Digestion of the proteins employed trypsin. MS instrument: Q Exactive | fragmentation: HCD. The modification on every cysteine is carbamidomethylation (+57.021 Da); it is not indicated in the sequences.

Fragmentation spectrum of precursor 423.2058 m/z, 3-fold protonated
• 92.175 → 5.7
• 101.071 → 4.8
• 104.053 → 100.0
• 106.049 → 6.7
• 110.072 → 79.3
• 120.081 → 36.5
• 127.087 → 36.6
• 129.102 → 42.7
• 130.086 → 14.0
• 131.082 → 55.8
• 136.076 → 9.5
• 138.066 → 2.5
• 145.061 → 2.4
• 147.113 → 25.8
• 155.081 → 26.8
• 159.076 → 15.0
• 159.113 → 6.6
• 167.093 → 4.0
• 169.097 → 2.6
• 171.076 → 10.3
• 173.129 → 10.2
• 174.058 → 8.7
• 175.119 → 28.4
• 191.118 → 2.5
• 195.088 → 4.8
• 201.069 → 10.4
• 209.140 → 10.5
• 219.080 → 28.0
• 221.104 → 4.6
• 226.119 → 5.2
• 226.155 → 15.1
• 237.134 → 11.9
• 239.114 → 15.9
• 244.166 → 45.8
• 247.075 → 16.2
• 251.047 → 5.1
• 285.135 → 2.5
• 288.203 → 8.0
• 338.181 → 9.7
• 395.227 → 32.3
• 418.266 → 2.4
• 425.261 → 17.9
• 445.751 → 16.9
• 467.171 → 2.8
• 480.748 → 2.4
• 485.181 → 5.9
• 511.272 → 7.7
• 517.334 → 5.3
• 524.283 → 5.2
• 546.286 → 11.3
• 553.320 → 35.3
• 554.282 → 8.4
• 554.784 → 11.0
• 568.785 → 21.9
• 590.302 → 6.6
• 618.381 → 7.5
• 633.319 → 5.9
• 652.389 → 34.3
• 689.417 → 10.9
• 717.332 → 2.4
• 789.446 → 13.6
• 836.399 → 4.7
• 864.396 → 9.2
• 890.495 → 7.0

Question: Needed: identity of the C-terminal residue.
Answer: Arginine (R)

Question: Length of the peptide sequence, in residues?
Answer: It has 10 residues.

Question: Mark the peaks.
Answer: {"y(1) +R": 175.119, "y(2) +L": 288.203, "y(3) +H": 425.261, "y(4) +Q": 553.320, "y(5) +V": 652.389, "y(6) +H": 789.446, "y(6)++": 395.227, "y(7) +T": 890.495, "y(7)++": 445.751, "y(8)++ +M": 511.272, "y(9)++ +D": 568.785, "b(2) +MD": 247.075, "a(2)": 219.080, "HV-CO internal": 209.140, "TH-H2O internal": 221.104, "HV internal": 237.134, "TH internal": 239.114, "DMTH internal": 485.181, "immonium Q": 101.071, "immonium M": 104.053, "immonium H": 110.072}

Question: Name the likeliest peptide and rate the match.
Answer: MDMTHVQHLR - 99%
Looks chimeric with: TVHVSLSGGSTPK (3+, m/z 423.90): y(1) 147.113, y(2) 244.166, b(3) 338.181, b(5) 524.283, y(6) 546.286, y(7) 633.319